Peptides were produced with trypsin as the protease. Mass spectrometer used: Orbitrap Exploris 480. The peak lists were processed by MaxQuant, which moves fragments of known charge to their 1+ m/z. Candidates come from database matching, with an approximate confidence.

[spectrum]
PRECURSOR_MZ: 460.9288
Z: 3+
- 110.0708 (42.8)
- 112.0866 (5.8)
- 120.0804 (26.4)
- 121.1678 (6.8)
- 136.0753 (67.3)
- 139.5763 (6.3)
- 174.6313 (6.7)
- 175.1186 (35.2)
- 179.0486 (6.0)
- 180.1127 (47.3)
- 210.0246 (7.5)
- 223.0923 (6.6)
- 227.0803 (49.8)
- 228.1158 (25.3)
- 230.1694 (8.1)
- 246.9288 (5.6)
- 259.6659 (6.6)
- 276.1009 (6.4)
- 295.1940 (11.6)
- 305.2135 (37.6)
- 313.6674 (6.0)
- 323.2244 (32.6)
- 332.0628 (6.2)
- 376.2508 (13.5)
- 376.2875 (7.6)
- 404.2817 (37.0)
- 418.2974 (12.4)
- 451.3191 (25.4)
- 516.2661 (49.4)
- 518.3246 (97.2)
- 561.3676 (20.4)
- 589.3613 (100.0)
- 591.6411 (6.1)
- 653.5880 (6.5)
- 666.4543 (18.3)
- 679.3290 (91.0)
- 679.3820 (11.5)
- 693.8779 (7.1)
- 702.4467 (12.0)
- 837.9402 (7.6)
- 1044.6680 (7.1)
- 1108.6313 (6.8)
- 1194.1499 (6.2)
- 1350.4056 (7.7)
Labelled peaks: 175.1186 -> y_1; 516.2661 -> y_4; 679.3290 -> y_5; 404.2817 -> b_1; 518.3246 -> b_2; 589.3613 -> b_3; 702.4467 -> b_4; 376.2875 -> a_1; 561.3676 -> a_3; 110.0708 -> imm. H; 112.0866 -> imm. R-17; 120.0804 -> imm. F; 136.0753 -> imm. Y; 305.2135 -> tag ion
Matches:
- [TMTpro]-VNALYGFHR, probability 99%
Theoretical neutral mass: 1379.7635 Da; Mass error: +0.8 ppm; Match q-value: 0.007; Precursor neutral mass: 1379.765 Da